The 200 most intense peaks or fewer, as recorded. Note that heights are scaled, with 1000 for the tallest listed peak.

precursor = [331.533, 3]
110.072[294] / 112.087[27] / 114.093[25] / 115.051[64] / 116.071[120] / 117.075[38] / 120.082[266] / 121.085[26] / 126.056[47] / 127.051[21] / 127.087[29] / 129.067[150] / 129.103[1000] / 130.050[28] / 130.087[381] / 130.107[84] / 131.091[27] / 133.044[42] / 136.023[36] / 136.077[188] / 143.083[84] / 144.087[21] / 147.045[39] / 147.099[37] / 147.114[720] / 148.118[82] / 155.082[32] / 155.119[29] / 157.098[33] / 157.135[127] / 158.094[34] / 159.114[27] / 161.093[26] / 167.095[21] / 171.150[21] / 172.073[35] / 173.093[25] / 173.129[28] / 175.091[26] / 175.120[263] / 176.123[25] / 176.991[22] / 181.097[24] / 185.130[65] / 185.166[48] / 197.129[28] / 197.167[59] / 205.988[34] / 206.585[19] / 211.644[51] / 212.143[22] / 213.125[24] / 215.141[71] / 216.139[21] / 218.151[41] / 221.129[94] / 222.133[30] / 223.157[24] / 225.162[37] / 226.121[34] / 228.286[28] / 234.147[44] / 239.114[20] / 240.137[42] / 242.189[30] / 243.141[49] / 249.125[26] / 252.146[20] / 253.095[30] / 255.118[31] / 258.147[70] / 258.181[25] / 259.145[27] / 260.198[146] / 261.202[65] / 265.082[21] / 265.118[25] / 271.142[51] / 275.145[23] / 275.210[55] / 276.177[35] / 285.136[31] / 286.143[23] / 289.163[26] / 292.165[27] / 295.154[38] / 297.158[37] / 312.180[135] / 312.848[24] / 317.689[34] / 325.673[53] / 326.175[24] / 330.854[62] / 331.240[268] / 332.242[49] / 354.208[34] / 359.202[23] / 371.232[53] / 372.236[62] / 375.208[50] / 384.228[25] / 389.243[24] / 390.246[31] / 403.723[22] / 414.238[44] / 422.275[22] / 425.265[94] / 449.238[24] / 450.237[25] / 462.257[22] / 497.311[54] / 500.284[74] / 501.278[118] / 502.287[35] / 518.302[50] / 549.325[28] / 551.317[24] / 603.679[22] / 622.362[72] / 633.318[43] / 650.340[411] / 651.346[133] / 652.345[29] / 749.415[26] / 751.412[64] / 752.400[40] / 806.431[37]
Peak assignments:
147.114: y1 +K
275.210: y2 +K
422.275: y3 +F
211.644: y3(2+)
551.317: y4 +E
622.362: y5 +A
751.412: y6 +E
242.189: b2 +KI
371.232: b3 +E
129.103: y1-H2O
130.087: y1-NH3
258.181: y2-NH3
225.162: b2-NH3
354.208: b3-NH3
213.125: b4-NH3(2+)
120.082: imm. F
121.085: imm. F isotope
130.107: y1-H2O isotope
131.091: y1-NH3 isotope
148.118: y1 isotope
212.143: y3(2+) isotope
Peptide candidates:
1) KIEAEFKK (99%)
Elemental formula: C46H77N11O13
Monoisotopic mass: 991.5702 Da
From protein: Mesencephalic astrocyte-derived neurotrophic factor homolog (101744776, A0A8R2AEP1)
Residues: 51-58
Precursor neutral mass: 991.577 Da
Stretches of unproven order: K1-I2

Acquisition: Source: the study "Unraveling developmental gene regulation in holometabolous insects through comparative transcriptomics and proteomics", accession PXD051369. Derived from Bombyx mori. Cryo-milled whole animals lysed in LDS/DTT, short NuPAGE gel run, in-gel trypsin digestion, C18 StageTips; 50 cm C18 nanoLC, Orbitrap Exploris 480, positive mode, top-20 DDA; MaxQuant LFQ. Recorded for this sample: material: whole animal; time: egg, freshly laid (white); stage: egg. Protein digestion was performed with trypsin. Instrument used: Orbitrap Exploris 480. Fragmentation used: HCD.